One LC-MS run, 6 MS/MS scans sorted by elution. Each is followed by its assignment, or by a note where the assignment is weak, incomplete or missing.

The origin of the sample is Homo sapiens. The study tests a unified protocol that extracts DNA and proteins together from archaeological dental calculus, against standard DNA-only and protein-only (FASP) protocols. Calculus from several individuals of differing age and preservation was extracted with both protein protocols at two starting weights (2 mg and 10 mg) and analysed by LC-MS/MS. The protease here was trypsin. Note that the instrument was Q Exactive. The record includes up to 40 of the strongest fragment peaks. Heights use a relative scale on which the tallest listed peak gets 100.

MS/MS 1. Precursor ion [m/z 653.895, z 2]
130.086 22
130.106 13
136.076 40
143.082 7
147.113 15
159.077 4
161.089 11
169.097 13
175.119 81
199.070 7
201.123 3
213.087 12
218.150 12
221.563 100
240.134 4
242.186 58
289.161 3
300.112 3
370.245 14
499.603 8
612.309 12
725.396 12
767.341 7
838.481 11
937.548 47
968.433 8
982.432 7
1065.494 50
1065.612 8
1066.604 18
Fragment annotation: y1 = 147.113 | y2 = 218.150 | y5 = 612.309 | y6 = 725.396 | y7 = 838.481 | y8 = 937.548 | y9 = 1065.612 | b2 = 242.186 | b3 = 370.245 | y1-NH3 = 130.086 | y2-NH3 = 201.123
Peptide call: LKQVLLHQQ(deam)AK
Confidence: low, 55%
Alternative assignments: LKQVLLHQ(deam)QAK - low, 45%
Positional isomers that this scan does not fully resolve.

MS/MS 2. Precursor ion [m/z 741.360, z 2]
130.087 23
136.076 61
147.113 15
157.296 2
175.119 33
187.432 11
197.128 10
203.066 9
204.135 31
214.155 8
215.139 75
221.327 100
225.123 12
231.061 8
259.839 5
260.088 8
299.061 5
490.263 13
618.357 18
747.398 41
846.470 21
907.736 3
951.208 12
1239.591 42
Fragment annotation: y1 = 147.113 | y2 = 204.135 | y5 = 490.263 | y6 = 618.357 | y7 = 747.398 | y8 = 846.470 | y11 = 1239.591 | y1-NH3 = 130.087 | b2-H2O = 225.123 | a2 = 215.139 | int(N(deam)D-CO) = 203.066 | int(N(deam)D) = 231.061 | immonium Y = 136.076
Peptide call: Q(deam)IN(deam)DYVEKGTQGK
Confidence: high, 85%
Alternative assignments: QIN(deam)DYVEKGTQGK picked at isotope +1 - very low, 5%
The extra dalton could be deamidation or an isotope peak.
PTMs: deamidation on Q1 and deamidation on N3
Calculated mass: 1480.7046 Da
Order not fixed by the main ion series: Q1-I2, N3-Y5, G9-Q11

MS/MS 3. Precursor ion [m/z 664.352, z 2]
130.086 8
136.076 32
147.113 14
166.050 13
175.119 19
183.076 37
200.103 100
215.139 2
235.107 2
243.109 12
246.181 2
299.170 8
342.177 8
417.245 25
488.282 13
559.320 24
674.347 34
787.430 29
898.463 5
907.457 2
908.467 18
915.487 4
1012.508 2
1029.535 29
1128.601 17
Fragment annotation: y1 = 175.119 | y3 = 417.245 | y5 = 674.347 | y6 = 787.430 | y7 = 915.487 | y8 = 1029.535 | y9 = 1128.601 | b2 = 200.103 | b3 = 299.170 | y7-NH3 = 898.463 | y8-NH3 = 1012.508 | b2-NH3 = 183.076 | int(NQ) = 243.109 | int(VNQ) = 342.177
Peptide call: QAVNQIQEIQ(deam)R
Confidence: moderate, 75%

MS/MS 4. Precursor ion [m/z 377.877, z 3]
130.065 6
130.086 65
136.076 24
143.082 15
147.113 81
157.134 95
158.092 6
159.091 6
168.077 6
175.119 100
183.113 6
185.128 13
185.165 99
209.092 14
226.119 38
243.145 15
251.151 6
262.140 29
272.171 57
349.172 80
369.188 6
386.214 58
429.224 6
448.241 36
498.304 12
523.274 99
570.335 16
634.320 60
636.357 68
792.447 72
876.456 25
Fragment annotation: y1 = 147.113 | y2 = 262.140 | y3 = 349.172 | y4 = 448.241 | y5 = 634.320 | y7 = 876.456 | b2 = 143.082 | b5 = 498.304 | y1-NH3 = 130.086 | int(NKW) = 429.224 | immonium W = 159.091
Peptide call: AAINKWVSN(deam)K
Confidence: very high, 99%
PTMs: deamidation on N9
Calculated mass: 1130.6084 Da
Order not fixed by the main ion series: N4-K5

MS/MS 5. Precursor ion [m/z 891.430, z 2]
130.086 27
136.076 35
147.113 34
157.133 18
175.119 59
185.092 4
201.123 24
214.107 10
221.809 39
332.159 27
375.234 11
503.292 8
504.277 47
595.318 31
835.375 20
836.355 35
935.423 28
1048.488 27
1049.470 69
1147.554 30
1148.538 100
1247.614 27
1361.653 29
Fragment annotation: y1 = 175.119 | y3 = 375.234 | y4 = 504.277 | y7 = 836.355 | y8 = 935.423 | y9 = 1049.470 | y10 = 1148.538 | y11 = 1247.614 | y12 = 1361.653 | b2-H2O = 185.092 | b3-H2O = 332.159 | int(SI) = 201.123
Peptide call: TTFANVVNVC(cam)GN(deam)Q(deam)SIR
Confidence: very high, 98%
PTMs: carbamidomethylation on C10, deamidation on N12 and deamidation on Q13
Calculated mass: 1780.8414 Da
Order not fixed by the main ion series: T1-A4, C10-N12, S14-I15

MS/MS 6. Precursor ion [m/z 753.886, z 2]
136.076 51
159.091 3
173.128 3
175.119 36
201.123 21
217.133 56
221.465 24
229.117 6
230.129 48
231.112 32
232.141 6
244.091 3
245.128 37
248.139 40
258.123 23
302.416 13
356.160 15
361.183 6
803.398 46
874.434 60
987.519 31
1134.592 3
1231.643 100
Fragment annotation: y1 = 175.119 | y2 = 232.141 | y3 = 361.183 | y7 = 803.398 | y8 = 874.434 | y9 = 987.519 | y10 = 1134.592 | y11 = 1231.643 | b2-H2O = 258.123 | b3-NH3 = 356.160 | a2 = 248.139 | int(SI-CO) = 173.128 | int(SI) = 201.123 | int(FP-CO) = 217.133 | int(NQ(deam)) = 244.091 | int(FP) = 245.128
Peptide call: QFPFLASIQNQ(deam)GR
Confidence: high, 85%
Alternative assignments: QFPFLASIQ(deam)NQGR - very low, 5%; QFPFLASIQN(deam)QGR - very low, 5%
Positional isomers that this scan does not fully resolve.
PTMs: deamidation on Q11
Calculated mass: 1505.7627 Da
Order not fixed by the main ion series: Q1-F2, S7-N10